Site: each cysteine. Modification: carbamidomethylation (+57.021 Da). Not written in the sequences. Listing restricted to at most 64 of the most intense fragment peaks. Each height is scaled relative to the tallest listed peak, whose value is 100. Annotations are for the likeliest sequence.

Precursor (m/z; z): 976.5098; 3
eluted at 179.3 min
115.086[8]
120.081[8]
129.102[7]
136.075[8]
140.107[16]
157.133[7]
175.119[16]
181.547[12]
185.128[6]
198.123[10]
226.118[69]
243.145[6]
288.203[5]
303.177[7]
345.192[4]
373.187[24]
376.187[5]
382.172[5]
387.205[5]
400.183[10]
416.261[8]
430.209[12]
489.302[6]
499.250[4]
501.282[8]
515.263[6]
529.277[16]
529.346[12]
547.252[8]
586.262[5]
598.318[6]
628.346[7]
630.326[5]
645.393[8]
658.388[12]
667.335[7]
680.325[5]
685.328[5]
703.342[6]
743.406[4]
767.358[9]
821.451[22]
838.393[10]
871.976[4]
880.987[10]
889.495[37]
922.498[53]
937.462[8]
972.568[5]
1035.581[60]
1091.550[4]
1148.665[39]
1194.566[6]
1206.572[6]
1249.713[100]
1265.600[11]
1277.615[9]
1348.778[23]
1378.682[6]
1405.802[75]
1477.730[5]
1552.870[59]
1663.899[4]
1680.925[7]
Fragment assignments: y(5) (680.325), y(6) (767.358), y(7) (838.393), y(8) (937.462), y(10) (1194.566), y(11) (1265.600), y(12) (1378.682), b(2) (185.128), b(4) (387.205), b(5) (515.263), b(6) (628.346), y(1)-18 (129.102), a(2) (157.133), Imm-F (120.081)
Ranking:
1. AIMAQLPQEQK[Propionyl]AK[Propionyl]IAEQVASFQEEK | very low
Measured neutral mass: 2926.508 Da

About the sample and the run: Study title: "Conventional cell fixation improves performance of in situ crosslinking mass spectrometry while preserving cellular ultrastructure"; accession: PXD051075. The study covers Escherichia coli and Homo sapiens. The study tests whether pre-fixing cells with 4% formaldehyde, optionally followed by Triton X-100 permeabilization, preserves cell structure and improves in situ protein labeling and crosslinking for crosslinking mass spectrometry. These runs are monovalent NHS-ester labeling experiments in A549 lung carcinoma cells, comparing live cells with formaldehyde-fixed and fixed plus permeabilized cells, to measure the percent of the proteome labeled. Recorded for this sample: strain: A549; material: cells; treatment: 4% formaldehyde fixation; dose: 1 mM labeling reagent; time: 30 min labeling; medium: Ham's F-12K with 10% FBS. Digested with trypsin. Acquisition details: instrument Orbitrap Eclipse, fragmentation HCD.